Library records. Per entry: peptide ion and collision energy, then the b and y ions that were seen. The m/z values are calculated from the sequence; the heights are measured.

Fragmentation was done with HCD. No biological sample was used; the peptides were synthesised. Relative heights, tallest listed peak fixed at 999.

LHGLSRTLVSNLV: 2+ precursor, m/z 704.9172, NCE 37
118.086 44 y1
231.170 119 y2
251.150 999 b2
308.172 191 b3
383.222 117 b7 2+
421.256 32 b4
439.764 113 b8 2+
489.298 131 b9 2+
532.814 125 b10 2+
589.836 196 b11 2+
646.378 21 b12 2+
648.375 53 y12 2+
664.389 20 b6
765.437 70 b7
878.521 104 b8
901.547 23 y8
977.589 83 b9
988.579 81 y9
1064.621 64 b10
1101.663 58 y10
1158.684 714 y11
1178.664 286 b11

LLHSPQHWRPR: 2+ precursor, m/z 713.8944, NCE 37
175.119 295 y1
272.172 472 y2
364.234 999 b3
451.266 182 b4
488.765 293 y7 2+
532.281 175 y8 2+
600.810 485 y9 2+
614.352 172 y4
657.352 145 y10 2+
976.522 624 y7
1063.554 264 y8

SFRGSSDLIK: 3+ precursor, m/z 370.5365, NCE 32
147.113 999 y1
187.144 22 y3 2+
196.108 53 b3 2+
224.619 8 b4 2+
235.108 53 b2
244.658 7 y4 2+
260.197 436 y2
268.135 10 b5 2+
360.200 15 y7 2+
369.164 14 b7 2+
373.281 170 y3
391.209 89 b3
438.251 94 y8 2+
448.230 107 b4
488.308 144 y4
511.785 157 y9 2+
535.262 133 b5
575.340 84 y5
622.294 57 b6
662.372 8 y6
737.321 480 b7
850.405 22 b8

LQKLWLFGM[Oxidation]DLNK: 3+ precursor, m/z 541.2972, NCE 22
147.113 63 y1
242.150 288 b2
261.156 91 y2
318.655 18 y5 2+
335.208 94 b5 2+
347.165 162 y6 2+
370.245 42 b3
374.240 75 y3
391.750 509 b6 2+
420.700 816 y7 2+
465.284 275 b7 2+
477.242 169 y8 2+
483.329 77 b4
489.267 98 y4
493.795 40 b8 2+
567.312 25 b9 2+
570.281 73 y9 2+
624.826 55 b10 2+
626.823 28 y10 2+
636.302 121 y5
669.408 236 b5
681.368 11 b11 2+
690.871 963 y11 2+
693.324 999 y6
738.389 28 b12 2+
754.900 450 y12 2+
782.492 395 b6
840.392 846 y7
929.561 51 b7
953.476 87 y8
1139.555 8 y9

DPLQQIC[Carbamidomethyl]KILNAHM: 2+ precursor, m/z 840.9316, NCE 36
150.058 24 y1
213.087 485 b2
287.117 999 y2
326.171 512 b3
358.154 248 y3
454.230 482 b4
472.197 302 y4
492.253 11 b8 2+
493.749 18 y8 2+
548.795 28 b9 2+
550.291 10 y9 2+
582.288 356 b5
585.281 319 y5
614.320 42 y10 2+
662.358 15 b11 2+
678.350 159 y11 2+
695.372 264 b6
697.877 31 b12 2+
698.365 189 y6
734.892 86 y12 2+
766.406 84 b13 2+
783.418 500 y13 2+
826.460 121 y7
855.403 77 b7
983.498 28 b8
986.491 312 y8
1096.582 95 b9
1099.575 196 y9
1209.666 69 b10
1227.634 142 y10
1323.709 26 b11
1355.692 48 y11
1394.746 44 b12
1468.776 15 y12

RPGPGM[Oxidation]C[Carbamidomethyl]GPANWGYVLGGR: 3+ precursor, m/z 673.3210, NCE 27
175.119 31 y1
232.140 20 y2
251.161 8 y5 2+
254.161 216 b2
289.162 224 y3
306.650 14 b6 2+
311.183 12 b3
332.692 9 y6 2+
386.665 11 b7 2+
402.246 312 y4
415.176 203 b8 2+
454.243 45 y8 2+
463.702 123 b9 2+
465.257 18 b5
499.221 294 b10 2+
501.314 345 y5
511.264 15 y9 2+
556.242 312 b11 2+
595.309 102 y11 2+
612.292 63 b6
623.820 17 y12 2+
649.282 372 b12 2+
664.378 294 y6
677.793 176 b13 2+
703.835 8 y13 2+
721.399 999 y7
759.324 111 b14 2+
772.323 45 b7
777.353 9 y14 2+
808.858 70 b15 2+
829.344 184 b8
854.390 9 y16 2+
865.401 32 b16 2+
882.901 40 y17 2+
907.478 297 y8
997.434 118 b10
1021.521 210 y9
1092.558 48 y10
1111.477 172 b11
1189.611 53 y11
1246.633 16 y12
1354.578 12 b13

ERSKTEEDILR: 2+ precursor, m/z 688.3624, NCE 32
175.119 634 y1
286.151 181 b2
373.183 53 b3
401.287 939 y3
488.223 116 b8 2+
501.278 58 b4
516.314 91 y4
544.765 110 b9 2+
545.791 54 y9 2+
623.841 999 y10 2+
645.357 171 y5
731.368 87 b6
774.399 62 y6
860.411 105 b7
875.447 199 y7
975.438 739 b8
1003.542 78 y8
1088.522 89 b9
1090.574 301 y9
1201.606 252 b10

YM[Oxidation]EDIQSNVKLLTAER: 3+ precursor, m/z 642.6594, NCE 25
175.119 17 y1
311.106 192 b2
375.199 6 y3
415.758 24 y7 2+
440.149 44 b3
476.246 33 y4
522.314 11 y9 2+
555.176 39 b4
565.830 72 y10 2+
589.330 46 y5
629.859 123 y11 2+
668.260 27 b5
669.324 6 b11 2+
686.401 119 y12 2+
702.414 60 y6
743.915 197 y13 2+
796.318 18 b6
808.436 999 y14 2+
830.509 39 y7
881.954 151 y15 2+
1096.462 19 b9

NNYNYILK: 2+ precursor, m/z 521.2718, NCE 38
147.113 999 y1
229.093 303 b2
260.197 872 y2
373.281 297 y3
392.156 130 b3
464.250 51 y7 2+
536.344 307 y4
650.387 360 y5
813.451 270 y6
927.493 69 y7

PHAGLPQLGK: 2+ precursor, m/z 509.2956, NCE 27
147.113 76 y1
204.134 138 y2
235.119 943 b2
306.156 104 b3
317.218 76 y3
351.190 29 b7 2+
407.732 15 b8 2+
436.243 20 b9 2+
460.769 999 y9 2+
476.262 170 b5
542.330 262 y5
655.414 26 y6
701.373 81 b7
712.435 296 y7
783.472 811 y8
814.457 82 b8
871.478 27 b9
920.531 62 y9

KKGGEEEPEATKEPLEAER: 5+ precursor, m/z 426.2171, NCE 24
129.102 204 b2 2+
175.119 153 y1
188.103 62 y3 2+
304.162 150 y2
315.166 27 b6 2+
328.826 20 b9 3+
358.193 21 y9 3+
375.199 494 y3
379.688 276 b7 2+
428.214 283 b8 2+
457.237 25 y12 3+
471.900 214 b13 3+
492.735 180 b9 2+
500.283 50 b5
504.241 999 y4
504.251 999 b14 3+
528.254 73 b10 2+
536.785 116 y9 2+
541.946 78 b15 3+
572.304 205 y10 2+
578.778 38 b11 2+
642.825 32 b12 2+
707.346 35 b13 2+
714.378 84 y6
755.873 24 b14 2+
758.368 152 b7
843.421 25 y7

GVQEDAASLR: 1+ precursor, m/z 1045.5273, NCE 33
157.097 16 b2
175.119 292 y1
285.156 54 b3
288.203 53 y2
375.235 54 y3
414.198 28 b4
446.272 53 y4
517.309 999 y5
529.225 37 b5
600.262 74 b6
632.336 179 y6
671.299 78 b7
758.332 43 b8
761.379 22 y7
871.416 19 b9

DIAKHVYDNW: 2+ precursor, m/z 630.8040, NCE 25
205.097 745 y1
229.118 590 b2
300.155 123 b3
319.140 625 y2
414.224 38 b7 2+
428.250 59 b4
434.167 221 y3
471.738 342 b8 2+
516.749 487 y8 2+
528.759 973 b9 2+
565.309 163 b5
573.291 259 y9 2+
597.230 360 y4
664.378 999 b6
696.299 78 y5
827.441 626 b7
833.358 224 y6
942.468 773 b8
961.453 241 y7
1032.490 672 y8
1056.511 585 b9